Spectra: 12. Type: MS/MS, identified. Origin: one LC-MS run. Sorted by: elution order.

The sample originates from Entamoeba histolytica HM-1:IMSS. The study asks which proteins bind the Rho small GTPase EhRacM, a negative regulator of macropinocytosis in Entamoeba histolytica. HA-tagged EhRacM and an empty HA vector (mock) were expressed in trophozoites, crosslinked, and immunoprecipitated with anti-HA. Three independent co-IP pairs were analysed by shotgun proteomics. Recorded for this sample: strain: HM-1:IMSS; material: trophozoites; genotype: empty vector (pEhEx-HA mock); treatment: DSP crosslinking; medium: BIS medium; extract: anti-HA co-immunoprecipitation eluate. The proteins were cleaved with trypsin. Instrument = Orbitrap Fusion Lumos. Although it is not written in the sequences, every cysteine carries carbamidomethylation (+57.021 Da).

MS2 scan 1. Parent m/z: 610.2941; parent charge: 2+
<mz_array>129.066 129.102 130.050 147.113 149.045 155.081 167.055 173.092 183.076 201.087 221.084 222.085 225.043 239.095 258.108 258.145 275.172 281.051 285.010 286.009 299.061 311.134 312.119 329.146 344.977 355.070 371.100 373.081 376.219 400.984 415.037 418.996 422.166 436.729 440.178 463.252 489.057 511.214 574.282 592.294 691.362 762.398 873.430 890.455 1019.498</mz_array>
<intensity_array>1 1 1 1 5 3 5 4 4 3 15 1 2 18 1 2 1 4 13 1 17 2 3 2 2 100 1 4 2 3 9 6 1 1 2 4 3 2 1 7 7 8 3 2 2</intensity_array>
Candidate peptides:
  EAEQAVESTQK, 99%
Molecular formula: C49H82N14O22
Peak labels:
  129.102 y1-H2O
  147.113 y1
  173.092 a2
  183.076 b2-H2O
  201.087 b2
  258.145 y2-NH3
  275.172 y2
  311.134 int(AEQ-H2O)
  312.119 b3-H2O
  329.146 int(AEQ)
  376.219 y3
  436.729 y8-H2O++
  440.178 b4-H2O
  463.252 y4
  511.214 b5-H2O
  574.282 y5-H2O
  592.294 y5
  691.362 y6
  762.398 y7
  873.430 y8-NH3
  890.455 y8
  1019.498 y9

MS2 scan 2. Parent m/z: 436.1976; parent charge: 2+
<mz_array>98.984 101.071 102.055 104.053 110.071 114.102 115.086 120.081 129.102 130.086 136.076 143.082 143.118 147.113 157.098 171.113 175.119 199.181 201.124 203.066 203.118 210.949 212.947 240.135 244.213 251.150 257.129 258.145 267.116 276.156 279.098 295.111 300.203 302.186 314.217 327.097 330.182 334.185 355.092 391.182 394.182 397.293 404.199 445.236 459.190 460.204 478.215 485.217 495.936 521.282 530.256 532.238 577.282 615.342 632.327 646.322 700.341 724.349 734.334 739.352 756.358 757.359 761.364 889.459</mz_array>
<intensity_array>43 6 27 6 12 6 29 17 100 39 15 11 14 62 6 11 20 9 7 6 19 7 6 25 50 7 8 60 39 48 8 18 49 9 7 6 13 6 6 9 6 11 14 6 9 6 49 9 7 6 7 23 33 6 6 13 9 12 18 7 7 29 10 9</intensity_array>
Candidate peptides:
  M(+15.99)FVSDEK, 99%
Molecular formula: C37H58N8O14S
Peak labels:
  102.055 imm. E
  104.053 imm. M
  120.081 imm. F
  129.102 y1-H2O
  130.086 y1-NH3
  147.113 y1
  258.145 y2-H2O
  267.116 a2
  276.156 y2
  295.111 b2
  330.182 b3-CH4SO
  391.182 y3
  394.182 b3
  404.199 precursor-CH4SO++
  460.204 y4-H2O
  478.215 y4
  532.238 b5-CH4SO
  577.282 y5
  724.349 y6

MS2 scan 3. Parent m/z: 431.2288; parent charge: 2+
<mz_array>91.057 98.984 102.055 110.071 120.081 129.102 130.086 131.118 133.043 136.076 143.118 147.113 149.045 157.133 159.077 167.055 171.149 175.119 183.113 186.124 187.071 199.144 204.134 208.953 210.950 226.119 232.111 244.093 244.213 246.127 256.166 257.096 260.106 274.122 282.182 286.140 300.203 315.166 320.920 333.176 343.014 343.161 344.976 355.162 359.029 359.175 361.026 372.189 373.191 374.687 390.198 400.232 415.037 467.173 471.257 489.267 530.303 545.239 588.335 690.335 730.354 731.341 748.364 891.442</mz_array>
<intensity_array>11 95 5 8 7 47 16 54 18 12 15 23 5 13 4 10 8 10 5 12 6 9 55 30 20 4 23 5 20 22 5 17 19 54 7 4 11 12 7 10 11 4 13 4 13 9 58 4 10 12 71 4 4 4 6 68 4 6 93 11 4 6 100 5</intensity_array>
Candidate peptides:
  ICVVGEGK, 99%
Molecular formula: C36H64N10O12S
Peak labels:
  102.055 imm. E
  129.102 y1-H2O
  130.086 y1-NH3
  133.043 imm. C(cam)
  147.113 y1
  159.077 int(GE-CO)
  171.149 int(VV-CO)
  186.124 y2-H2O
  187.071 int(GE)
  199.144 int(VV)
  204.134 y2
  232.111 int(CV-CO)
  244.093 int(GEG)
  246.127 a2
  256.166 int(VVG)
  260.106 int(CV)
  274.122 b2
  286.140 int(VGE)
  315.166 y3-H2O
  333.176 y3
  343.161 int(VGEG)
  359.175 int(CVV)
  372.189 y4-H2O
  373.191 b3
  374.687 y7++
  390.198 y4
  471.257 y5-H2O
  489.267 y5
  588.335 y6
  730.354 y7-H2O
  731.341 y7-NH3
  748.364 y7

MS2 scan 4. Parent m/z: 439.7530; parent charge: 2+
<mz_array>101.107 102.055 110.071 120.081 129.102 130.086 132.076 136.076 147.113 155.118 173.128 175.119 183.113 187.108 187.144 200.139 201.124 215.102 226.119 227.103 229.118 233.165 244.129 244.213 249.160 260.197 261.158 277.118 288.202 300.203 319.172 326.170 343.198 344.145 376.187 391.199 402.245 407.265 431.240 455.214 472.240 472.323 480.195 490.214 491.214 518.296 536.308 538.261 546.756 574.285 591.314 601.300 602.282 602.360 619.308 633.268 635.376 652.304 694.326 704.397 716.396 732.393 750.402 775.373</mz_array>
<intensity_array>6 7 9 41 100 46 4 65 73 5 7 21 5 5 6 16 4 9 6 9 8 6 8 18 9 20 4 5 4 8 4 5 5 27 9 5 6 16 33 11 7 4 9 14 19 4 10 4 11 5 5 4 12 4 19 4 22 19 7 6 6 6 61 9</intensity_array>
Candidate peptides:
  KDVEFIK, 99%
Molecular formula: C41H67N9O12
Peak labels:
  101.107 a1
  102.055 imm. E
  120.081 imm. F
  129.102 y1-H2O
  130.086 y1-NH3
  147.113 y1
  187.108 int(DV-CO)
  201.124 int(VE-CO)
  215.102 int(DV)
  226.119 b2-H2O
  227.103 b2-NH3
  229.118 int(VE)
  233.165 int(FI-CO)
  244.129 b2
  260.197 y2
  261.158 int(FI)
  277.118 int(EF)
  326.170 b3-NH3
  343.198 b3
  344.145 int(DVE)
  376.187 int(VEF)
  407.265 y3
  431.240 precursor-NH3++
  455.214 b4-NH3
  472.240 b4
  491.214 int(DVEF)
  518.296 y4-H2O
  536.308 y4
  591.314 a5
  601.300 b5-H2O
  602.282 b5-NH3
  619.308 b5
  635.376 y5
  704.397 a6
  732.393 b6
  750.402 y6

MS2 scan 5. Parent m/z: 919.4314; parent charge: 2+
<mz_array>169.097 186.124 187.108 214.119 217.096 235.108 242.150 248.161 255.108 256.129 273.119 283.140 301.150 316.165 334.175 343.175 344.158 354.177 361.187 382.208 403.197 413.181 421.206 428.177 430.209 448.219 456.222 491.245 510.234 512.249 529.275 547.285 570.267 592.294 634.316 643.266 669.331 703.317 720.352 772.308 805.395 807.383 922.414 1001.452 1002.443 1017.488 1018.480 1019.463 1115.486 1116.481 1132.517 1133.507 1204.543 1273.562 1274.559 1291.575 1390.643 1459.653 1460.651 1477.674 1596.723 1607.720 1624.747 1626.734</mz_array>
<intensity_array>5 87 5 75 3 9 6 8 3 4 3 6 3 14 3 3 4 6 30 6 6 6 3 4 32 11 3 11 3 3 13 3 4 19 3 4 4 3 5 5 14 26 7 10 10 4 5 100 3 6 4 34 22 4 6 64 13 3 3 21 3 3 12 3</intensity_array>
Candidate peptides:
  NVFSVSANPDSQTNETK, 99%
Molecular formula: C76H120N22O31
Peak labels:
  169.097 int(SV-H2O)
  186.124 a2
  187.108 int(SV)
  214.119 b2
  217.096 int(FS-H2O)
  235.108 int(FS)
  248.161 y2
  255.108 int(SAN-H2O)
  273.119 int(SAN)
  283.140 int(ANP)
  316.165 int(VFS-H2O)
  334.175 int(VFS)
  343.175 b3-H2O
  344.158 b3-NH3
  361.187 b3
  421.206 int(FSVS)
  428.177 int(PDSQ)
  430.209 b4-H2O
  448.219 b4
  491.245 y4
  510.234 y9++
  529.275 b5-H2O
  547.285 b5
  592.294 y5
  634.316 b6
  643.266 int(PDSQTN)
  720.352 y6
  807.383 y7
  922.414 y8
  1001.452 y9-H2O
  1002.443 y9-NH3
  1019.463 y9
  1115.486 y10-H2O
  1116.481 y10-NH3
  1133.507 y10
  1204.543 y11
  1273.562 y12-H2O
  1274.559 y12-NH3
  1291.575 y12
  1390.643 y13
  1459.653 y14-H2O
  1460.651 y14-NH3
  1477.674 y14
  1607.720 y15-NH3
  1624.747 y15

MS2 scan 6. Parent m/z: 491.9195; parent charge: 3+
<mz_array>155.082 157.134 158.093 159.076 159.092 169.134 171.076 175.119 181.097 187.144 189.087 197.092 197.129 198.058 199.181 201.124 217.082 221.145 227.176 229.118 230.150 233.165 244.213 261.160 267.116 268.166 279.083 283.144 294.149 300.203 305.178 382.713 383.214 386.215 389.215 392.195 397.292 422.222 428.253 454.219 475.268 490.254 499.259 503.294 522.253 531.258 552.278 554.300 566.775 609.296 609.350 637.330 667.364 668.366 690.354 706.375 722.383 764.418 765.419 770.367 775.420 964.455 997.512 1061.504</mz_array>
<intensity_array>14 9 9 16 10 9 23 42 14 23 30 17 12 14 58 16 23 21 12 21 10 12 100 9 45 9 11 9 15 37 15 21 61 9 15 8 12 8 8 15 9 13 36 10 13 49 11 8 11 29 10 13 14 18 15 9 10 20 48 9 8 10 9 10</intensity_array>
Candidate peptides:
  ILDAPGHTDFLM(+15.99)K, 99%
Molecular formula: C66H104N16O20S
Peak labels:
  199.181 a2
  227.176 b2
  230.150 y2-CH4SO
  294.149 y2
  422.222 y7-CH4SO++
  454.219 y7++
  499.259 y9-CH4SO++
  522.253 y9-H2O++
  531.258 y9++
  554.300 y4
  566.775 y10++
  706.375 y6-CH4SO
  770.367 y6
  964.455 y8
  997.512 y9-CH4SO
  1061.504 y9

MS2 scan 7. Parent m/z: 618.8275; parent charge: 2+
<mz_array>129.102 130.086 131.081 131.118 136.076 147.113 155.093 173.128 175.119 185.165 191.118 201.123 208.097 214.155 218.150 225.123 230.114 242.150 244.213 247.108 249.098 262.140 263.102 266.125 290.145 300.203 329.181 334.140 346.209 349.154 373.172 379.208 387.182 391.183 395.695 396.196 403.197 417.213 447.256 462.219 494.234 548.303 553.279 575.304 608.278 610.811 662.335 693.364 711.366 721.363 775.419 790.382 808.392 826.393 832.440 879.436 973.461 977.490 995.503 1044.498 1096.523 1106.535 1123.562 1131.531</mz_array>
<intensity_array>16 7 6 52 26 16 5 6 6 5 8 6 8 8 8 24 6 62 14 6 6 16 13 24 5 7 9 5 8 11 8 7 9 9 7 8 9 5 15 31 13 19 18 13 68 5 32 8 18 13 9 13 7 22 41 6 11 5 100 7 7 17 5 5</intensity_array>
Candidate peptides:
  IQYGLSIAEDK, 99%
Molecular formula: C55H89N13O19
Peak labels:
  129.102 y1-H2O
  130.086 y1-NH3
  136.076 imm. Y
  147.113 y1
  173.128 int(LS-CO)
  201.123 int(LS)
  214.155 a2
  225.123 b2-NH3
  242.150 b2
  262.140 y2
  349.154 int(QYG)
  373.172 y3-H2O
  379.208 y7-H2O++
  391.183 y3
  462.219 y4
  553.279 y10-H2O++
  575.304 y5
  662.335 y6
  775.419 y7
  832.440 y8
  977.490 y9-H2O
  995.503 y9
  1106.535 y10-NH3
  1123.562 y10
Another precursor seems to contribute: HQLDNISAFDYTTQAK/3 at m/z 617.97, with y2 218.150, b2 266.125, y3 346.209, y4 447.256, b4 494.234, y5 548.303, b5 608.278, y6 711.366, b6 721.363, b7 808.392, y7 826.393, b8 879.436, y8 973.461, y9 1044.498, y10 1131.531

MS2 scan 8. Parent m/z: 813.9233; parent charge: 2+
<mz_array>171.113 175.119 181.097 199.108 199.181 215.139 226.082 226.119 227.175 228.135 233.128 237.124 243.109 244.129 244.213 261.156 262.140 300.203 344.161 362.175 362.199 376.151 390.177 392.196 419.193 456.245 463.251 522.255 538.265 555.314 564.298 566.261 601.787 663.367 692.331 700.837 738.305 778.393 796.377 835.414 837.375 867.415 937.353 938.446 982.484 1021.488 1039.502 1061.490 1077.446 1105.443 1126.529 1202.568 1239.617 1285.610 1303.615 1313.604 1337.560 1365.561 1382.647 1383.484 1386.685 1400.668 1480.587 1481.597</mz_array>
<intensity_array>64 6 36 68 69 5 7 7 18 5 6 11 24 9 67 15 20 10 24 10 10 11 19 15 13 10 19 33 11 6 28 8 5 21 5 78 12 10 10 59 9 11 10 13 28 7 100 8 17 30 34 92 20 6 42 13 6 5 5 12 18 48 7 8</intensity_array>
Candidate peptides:
  LIPTYGFGDVTTTNK, 99%
Molecular formula: C74H115N17O24
Peak labels:
  171.113 int(PT-CO)
  181.097 int(PT-H2O)
  199.108 int(PT)
  199.181 a2
  227.175 b2
  244.129 y2-NH3
  261.156 y2
  362.199 y3
  419.193 int(PTYG)
  463.251 y4
  564.298 y5
  566.261 int(PTYGF)
  601.787 y11++
  663.367 y6
  700.837 y13++
  778.393 y7
  835.414 y8
  982.484 y9
  1021.488 y10-H2O
  1039.502 y10
  1202.568 y11
  1285.610 y12-H2O
  1303.615 y12
  1382.647 y13-H2O
  1400.668 y13
Another precursor seems to contribute: NQFISTAAYLGQCR/2 at m/z 814.90, with y1 175.119, b2 243.109, b3 390.177, y6 796.377, y7 867.415, y8 938.446, y10 1126.529, y11 1239.617, y12 1386.685

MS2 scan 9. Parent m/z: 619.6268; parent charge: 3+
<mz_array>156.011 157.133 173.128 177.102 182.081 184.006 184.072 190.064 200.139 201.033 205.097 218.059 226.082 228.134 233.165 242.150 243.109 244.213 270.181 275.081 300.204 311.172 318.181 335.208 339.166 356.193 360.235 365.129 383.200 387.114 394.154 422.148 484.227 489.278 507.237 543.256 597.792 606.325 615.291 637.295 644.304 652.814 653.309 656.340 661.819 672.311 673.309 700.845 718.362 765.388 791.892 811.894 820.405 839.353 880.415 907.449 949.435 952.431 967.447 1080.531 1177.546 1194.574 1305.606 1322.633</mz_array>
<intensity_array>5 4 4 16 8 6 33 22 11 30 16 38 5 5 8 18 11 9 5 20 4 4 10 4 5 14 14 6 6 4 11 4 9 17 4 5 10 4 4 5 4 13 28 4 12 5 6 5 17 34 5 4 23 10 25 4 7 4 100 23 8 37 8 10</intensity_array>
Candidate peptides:
  GCGFLQNISDFEEGRK, 99%
Molecular formula: C79H121N23O27S
Peak labels:
  177.102 int(GF-CO)
  190.064 a2
  200.139 int(NI-CO)
  205.097 int(GF)
  218.059 b2
  228.134 int(NI)
  242.150 int(LQ)
  243.109 int(QN)
  275.081 b3
  318.181 int(GFL)
  356.193 int(LQN)
  360.235 y3
  365.129 int(CGF)
  383.200 y6++
  394.154 a4
  422.148 b4
  484.227 y8++
  489.278 y4
  597.792 y10++
  652.814 y11-H2O++
  653.309 y11-NH3++
  661.819 y11++
  718.362 y12++
  765.388 y6
  791.892 y13++
  811.894 y14-NH3++
  820.405 y14++
  880.415 y7
  949.435 y8-H2O
  967.447 y8
  1080.531 y9
  1177.546 y10-NH3
  1194.574 y10
  1305.606 y11-NH3
  1322.633 y11

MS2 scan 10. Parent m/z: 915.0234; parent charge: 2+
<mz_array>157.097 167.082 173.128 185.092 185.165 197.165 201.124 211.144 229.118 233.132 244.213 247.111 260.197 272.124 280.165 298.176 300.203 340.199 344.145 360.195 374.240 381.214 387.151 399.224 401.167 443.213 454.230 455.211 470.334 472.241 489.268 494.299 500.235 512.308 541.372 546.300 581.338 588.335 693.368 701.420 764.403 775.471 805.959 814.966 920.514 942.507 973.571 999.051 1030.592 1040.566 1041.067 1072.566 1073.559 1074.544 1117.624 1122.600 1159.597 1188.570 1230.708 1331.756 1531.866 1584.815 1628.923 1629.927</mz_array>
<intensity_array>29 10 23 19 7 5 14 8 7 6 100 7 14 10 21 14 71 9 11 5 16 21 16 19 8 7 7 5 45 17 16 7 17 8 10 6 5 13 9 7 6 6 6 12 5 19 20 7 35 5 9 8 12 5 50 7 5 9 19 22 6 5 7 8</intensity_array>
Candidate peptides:
  TVPSLTLSGPTSFAPLIK, 99%
Molecular formula: C85H141N19O25
Peak labels:
  173.128 a2
  201.124 b2
  260.197 y2
  280.165 b3-H2O
  298.176 b3
  399.224 int(PSLT)
  470.334 y4
  512.308 int(PSLTL)
  541.372 y5
  775.471 y7
  805.959 y16-H2O++
  814.966 y16++
  973.571 y9
  1030.592 y10
  1117.624 y11
  1230.708 y12
  1331.756 y13
  1531.866 y15
  1628.923 y16
  1629.927 y16 isotope

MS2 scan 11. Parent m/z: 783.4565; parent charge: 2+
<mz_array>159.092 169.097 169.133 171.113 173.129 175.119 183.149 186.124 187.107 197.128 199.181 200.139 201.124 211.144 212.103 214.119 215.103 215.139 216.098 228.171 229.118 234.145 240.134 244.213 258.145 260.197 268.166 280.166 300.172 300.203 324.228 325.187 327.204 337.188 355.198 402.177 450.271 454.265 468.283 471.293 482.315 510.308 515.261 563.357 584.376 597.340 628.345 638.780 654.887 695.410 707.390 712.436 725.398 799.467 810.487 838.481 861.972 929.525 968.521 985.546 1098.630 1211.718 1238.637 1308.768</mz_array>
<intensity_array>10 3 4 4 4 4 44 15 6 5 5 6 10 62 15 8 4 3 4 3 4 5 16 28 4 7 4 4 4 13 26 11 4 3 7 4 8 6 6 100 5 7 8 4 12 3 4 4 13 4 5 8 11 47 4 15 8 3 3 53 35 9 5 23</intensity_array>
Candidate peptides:
  GSIPLLWSQIPNIK, 99%
Molecular formula: C74H120N18O19
Peak labels:
  159.092 imm. W
  173.129 int(SI-CO)
  183.149 int(IP-CO)
  201.124 int(SI)
  211.144 int(IP)
  212.103 int(PN)
  216.098 int(SQ)
  240.134 b3-H2O
  258.145 b3
  260.197 y2
  300.172 int(LW)
  324.228 int(IPL)
  325.187 int(IPN)
  327.204 a4
  337.188 b4-H2O
  355.198 b4
  402.177 int(WSQ)
  450.271 b5-H2O
  454.265 y4-NH3
  468.283 b5
  471.293 y4
  510.308 int(PLLW)
  515.261 int(LWSQ)
  563.357 b6-H2O
  584.376 y5
  597.340 int(PLLWS)
  654.887 y11++
  695.410 y6-NH3
  712.436 y6
  725.398 int(PLLWSQ)
  799.467 y7
  968.521 y8-NH3
  985.546 y8
  1098.630 y9
  1211.718 y10
  1308.768 y11

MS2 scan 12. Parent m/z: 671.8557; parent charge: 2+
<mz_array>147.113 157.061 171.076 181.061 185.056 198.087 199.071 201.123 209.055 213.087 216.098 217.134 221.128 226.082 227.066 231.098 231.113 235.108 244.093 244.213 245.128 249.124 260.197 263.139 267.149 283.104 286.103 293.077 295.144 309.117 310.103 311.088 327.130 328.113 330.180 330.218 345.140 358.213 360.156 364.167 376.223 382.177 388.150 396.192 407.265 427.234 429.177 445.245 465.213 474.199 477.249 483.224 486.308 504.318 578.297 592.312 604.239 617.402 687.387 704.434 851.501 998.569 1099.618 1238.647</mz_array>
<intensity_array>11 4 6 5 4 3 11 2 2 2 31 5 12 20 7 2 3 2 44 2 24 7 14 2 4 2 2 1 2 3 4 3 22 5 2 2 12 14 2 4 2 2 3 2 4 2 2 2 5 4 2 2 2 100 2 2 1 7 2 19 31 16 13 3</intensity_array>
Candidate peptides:
  NETFFSIPFIK, 99%
Molecular formula: C66H95N13O17
Peak labels:
  147.113 y1
  201.123 int(SI)
  213.087 int(ET-H2O)
  216.098 a2
  217.134 int(PF-CO)
  221.128 int(TF-CO)
  226.082 b2-H2O
  227.066 b2-NH3
  231.098 int(ET)
  231.113 int(TF-H2O)
  235.108 int(FS)
  244.093 b2
  245.128 int(PF)
  249.124 int(TF)
  260.197 y2
  267.149 int(FF-CO)
  295.144 int(FF)
  327.130 b3-H2O
  328.113 b3-NH3
  345.140 b3
  358.213 int(IPF)
  364.167 int(FFS-H2O)
  382.177 int(FFS)
  396.192 int(TFF)
  407.265 y3
  445.245 int(FSIP)
  474.199 b4-H2O
  483.224 int(TFFS)
  486.308 y4-H2O
  504.318 y4
  617.402 y5
  704.434 y6
  851.501 y7
  998.569 y8
  1099.618 y9